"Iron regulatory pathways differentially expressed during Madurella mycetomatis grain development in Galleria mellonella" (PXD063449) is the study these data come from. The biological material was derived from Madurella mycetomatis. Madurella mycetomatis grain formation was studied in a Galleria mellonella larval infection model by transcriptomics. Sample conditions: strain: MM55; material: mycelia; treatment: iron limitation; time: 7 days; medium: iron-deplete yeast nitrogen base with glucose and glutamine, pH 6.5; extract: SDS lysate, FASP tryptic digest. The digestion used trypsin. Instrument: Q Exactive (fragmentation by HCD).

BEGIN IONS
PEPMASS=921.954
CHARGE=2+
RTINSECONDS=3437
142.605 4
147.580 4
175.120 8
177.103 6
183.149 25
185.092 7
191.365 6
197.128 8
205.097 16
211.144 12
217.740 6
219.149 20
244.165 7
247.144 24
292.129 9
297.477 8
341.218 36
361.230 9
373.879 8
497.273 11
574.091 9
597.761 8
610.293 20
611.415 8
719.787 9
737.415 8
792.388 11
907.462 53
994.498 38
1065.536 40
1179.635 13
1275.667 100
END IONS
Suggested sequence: FGFSEPIASPTVSYQGR [fairly confident, 90%]
Mods: none
Elemental formula: C84H123N21O26
Theoretical neutral mass: 1841.8948 Da
Bonds covered: 7 of 16
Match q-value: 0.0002
From protein: Ubiquitin-activating enzyme E1 1 (MMYC01_204846, A0A175W5A8)
Location: 914-930
Protein's organism: Madurella mycetomatis
Residues the ladder does not order: F1-G2, F3-E5, P6-I7, P10-V12, S13-G16
Peak identities:
1275.667 y(12)
907.462 y(8)
1065.536 y(10)
994.498 y(9)
183.149 int(PI-CO)
610.293 y(5)
205.097 b(2)
211.144 int(PI)
792.388 y(7)-H2O
292.129 int(YQ)
175.120 y(1)
185.092 int(SP)
177.103 a(2)